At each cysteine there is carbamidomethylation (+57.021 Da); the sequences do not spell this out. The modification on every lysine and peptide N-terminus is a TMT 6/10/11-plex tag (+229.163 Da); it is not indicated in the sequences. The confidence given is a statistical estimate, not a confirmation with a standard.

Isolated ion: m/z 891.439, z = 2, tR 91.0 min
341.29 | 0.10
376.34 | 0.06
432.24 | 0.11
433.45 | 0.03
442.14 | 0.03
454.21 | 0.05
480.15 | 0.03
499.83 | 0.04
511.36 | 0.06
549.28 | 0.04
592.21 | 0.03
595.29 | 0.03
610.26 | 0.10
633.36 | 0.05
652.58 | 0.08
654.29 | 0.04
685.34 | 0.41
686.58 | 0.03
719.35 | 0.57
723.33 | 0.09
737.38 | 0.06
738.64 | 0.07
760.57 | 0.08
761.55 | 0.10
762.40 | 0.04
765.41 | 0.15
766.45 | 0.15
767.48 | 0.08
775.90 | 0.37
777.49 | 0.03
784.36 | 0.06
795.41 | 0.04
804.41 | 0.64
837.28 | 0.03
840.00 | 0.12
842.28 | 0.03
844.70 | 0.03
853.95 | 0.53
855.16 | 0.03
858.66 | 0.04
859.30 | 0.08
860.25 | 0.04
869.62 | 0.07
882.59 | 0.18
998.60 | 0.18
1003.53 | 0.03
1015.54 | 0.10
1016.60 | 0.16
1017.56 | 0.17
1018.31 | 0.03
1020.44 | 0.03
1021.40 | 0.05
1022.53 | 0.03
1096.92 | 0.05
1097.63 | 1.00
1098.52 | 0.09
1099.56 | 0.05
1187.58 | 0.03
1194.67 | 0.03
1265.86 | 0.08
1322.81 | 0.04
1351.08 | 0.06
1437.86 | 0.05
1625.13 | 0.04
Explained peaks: 685.34 [y8]; 784.36 [y9]; 723.33 [b5]; 998.60 [b7]; 1097.63 [b8]; 1194.67 [b9]; 1265.86 [b10]; 1322.81 [b11]; 1437.86 [b12]; 719.35 [b12^2]; 775.90 [b13^2]; 804.41 [b14^2]; 853.95 [b15^2]; 882.59 [prec-18^2]; 1098.52 [b8 M+1]
Matches:
* HIGADCDVPAGDIGVG	99%
Modifications: only the fixed ones
Calculated monoisotopic mass: 1780.8617 Da
Intensity explained: 59%
Cleavages seen: 10 of 15
Source protein: Glutamate dehydrogenase (PAPYR_7442, A0ABQ8UCY7)
Position in protein: 155-170
Species: Paratrimastix pyriformis
Neutral mass: 1780.863 Da
Specificity: one end was not made by the enzyme
Order not fixed by the main ion series: H1-D5, C6-D7

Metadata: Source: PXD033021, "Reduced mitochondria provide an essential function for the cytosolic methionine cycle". The sample derives from Paratrimastix pyriformis. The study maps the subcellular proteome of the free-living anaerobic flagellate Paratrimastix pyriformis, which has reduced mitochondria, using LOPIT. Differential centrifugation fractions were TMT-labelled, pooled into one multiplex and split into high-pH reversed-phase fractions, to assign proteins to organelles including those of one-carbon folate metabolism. Recorded for this sample: material: cells; tmt channels: differential centrifugation subcellular fractions (LOPIT). Cleaved with trypsin. For these measurements the instrument was Orbitrap Fusion and fragmentation was done by CID. Fragment m/z values are accurate only to about 0.5.